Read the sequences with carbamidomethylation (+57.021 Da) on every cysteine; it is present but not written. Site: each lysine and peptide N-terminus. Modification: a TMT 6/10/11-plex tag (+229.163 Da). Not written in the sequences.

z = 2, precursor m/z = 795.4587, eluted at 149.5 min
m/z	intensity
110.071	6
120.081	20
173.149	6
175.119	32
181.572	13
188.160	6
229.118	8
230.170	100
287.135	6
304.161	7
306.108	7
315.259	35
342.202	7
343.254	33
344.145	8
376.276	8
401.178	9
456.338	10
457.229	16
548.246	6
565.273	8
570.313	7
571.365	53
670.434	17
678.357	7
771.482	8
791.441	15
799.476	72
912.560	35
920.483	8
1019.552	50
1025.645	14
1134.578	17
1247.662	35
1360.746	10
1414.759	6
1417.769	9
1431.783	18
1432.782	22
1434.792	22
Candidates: {"ILDVEIIFNER": 0.99}
PTMs: only the fixed ones; Monoisotopic mass: 1588.9027 Da; Precursor mass error: +0.1 ppm; Cleavages seen: 9 of 10; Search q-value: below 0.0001; Stretches of unproven order: F8-N9
Matched peaks: 120.081 (imm F), 175.119 (y1), 229.118 (internal LD), 230.170 (cleaved tag), 287.135 (y2-NH3), 304.161 (y2), 315.259 (a1), 342.202 (internal VEI), 343.254 (b1), 344.145 (internal DVE), 401.178 (y3-NH3), 456.338 (b2), 457.229 (internal LDVE), 548.246 (y4-NH3), 565.273 (y4), 571.365 (b3), 670.434 (b4), 678.357 (y5), 771.482 (a5), 791.441 (y6), 799.476 (b5), 912.560 (b6), 920.483 (y7), 1019.552 (y8), 1025.645 (b7), 1134.578 (y9), 1247.662 (y10)

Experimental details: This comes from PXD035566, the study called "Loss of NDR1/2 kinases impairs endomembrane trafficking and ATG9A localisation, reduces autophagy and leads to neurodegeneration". Biological source: Mus musculus. Sample details: strain: C57BL/6J background; material: hippocampus; time: postnatal day 20; extract: total proteome (phospho-enrichment flow-through), high-pH reversed-phase fraction; tmt mix: 5 control and 5 Ndr1/2 double knockout hippocampi; fraction: high-pH fraction 4. The protein sample was treated with trypsin for digestion. Fragmentation by HCD; spectra measured on Orbitrap Eclipse.